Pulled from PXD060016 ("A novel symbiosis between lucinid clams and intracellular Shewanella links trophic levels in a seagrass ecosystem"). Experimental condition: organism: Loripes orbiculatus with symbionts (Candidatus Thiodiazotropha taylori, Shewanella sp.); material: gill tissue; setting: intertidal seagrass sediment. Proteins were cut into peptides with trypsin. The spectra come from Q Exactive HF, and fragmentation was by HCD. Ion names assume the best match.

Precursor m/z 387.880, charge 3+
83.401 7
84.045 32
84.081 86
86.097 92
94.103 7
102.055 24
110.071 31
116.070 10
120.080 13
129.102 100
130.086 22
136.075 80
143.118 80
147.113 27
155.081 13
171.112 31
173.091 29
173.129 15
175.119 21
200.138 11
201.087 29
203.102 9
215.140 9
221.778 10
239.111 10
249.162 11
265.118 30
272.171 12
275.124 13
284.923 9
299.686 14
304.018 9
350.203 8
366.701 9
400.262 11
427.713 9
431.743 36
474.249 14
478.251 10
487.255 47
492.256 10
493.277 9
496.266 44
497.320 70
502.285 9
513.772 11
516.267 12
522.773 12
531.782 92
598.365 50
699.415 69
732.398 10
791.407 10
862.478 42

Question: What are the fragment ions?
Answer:
116.070: y1+
272.171: y2+
400.262: y3+
497.320: y4+
249.162: y4++
598.365: y5+
299.686: y5++
699.415: y6+
862.478: y7+
431.743: y7++
496.266: y8++
531.782: y9++
171.112: b2+
487.255: y8-H2O++
522.773: y9-H2O++
143.118: a2+
173.091: int AE-CO
201.087: int AE
203.102: int TT
265.118: int YT
84.045: imm. E-H2O
84.081: imm. K-NH3
102.055: imm. E
136.075: imm. Y

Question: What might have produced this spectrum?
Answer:
1) VAEYTTPKRP | confident, 99%